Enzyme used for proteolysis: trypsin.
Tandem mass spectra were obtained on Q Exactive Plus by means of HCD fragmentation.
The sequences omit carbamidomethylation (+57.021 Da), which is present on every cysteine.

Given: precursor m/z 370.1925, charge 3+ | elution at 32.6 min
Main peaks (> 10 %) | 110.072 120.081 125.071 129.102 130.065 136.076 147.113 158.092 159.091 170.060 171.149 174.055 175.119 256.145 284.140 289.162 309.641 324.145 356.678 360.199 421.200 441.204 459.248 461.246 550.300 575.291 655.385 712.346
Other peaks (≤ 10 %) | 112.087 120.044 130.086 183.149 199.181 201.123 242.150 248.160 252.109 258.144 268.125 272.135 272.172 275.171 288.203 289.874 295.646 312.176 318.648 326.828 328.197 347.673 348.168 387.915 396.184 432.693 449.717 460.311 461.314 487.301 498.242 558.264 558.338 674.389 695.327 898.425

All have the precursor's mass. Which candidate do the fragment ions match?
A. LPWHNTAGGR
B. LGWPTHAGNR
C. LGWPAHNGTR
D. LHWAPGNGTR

Best fit: A
Per candidate, the matched b and y ions number 10 for A, 3 for B, 2 for C and 2 for D.

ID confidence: very high
Peaks accounted for: 110.07 H immonium, 112.09 R-NH3 immonium, 158.09 y1-NH3, 159.09 W immonium, 175.12 y1, 183.15 a2, 252.11 internal HN, 256.15 internal PW-CO, 272.14 y3-NH3, 284.14 internal PW, 289.16 y3, 324.15 internal WH, 347.67 y7-H2O²⁺, 348.17 y7-NH3²⁺, 356.68 y7²⁺, 360.20 y4, 421.20 internal PWH, 441.20 y8-NH3²⁺, 449.72 y8²⁺, 461.25 y5, 498.24 y9²⁺, 558.26 y6-NH3, 575.29 y6, 695.33 y7-NH3, 712.35 y7, 898.43 y8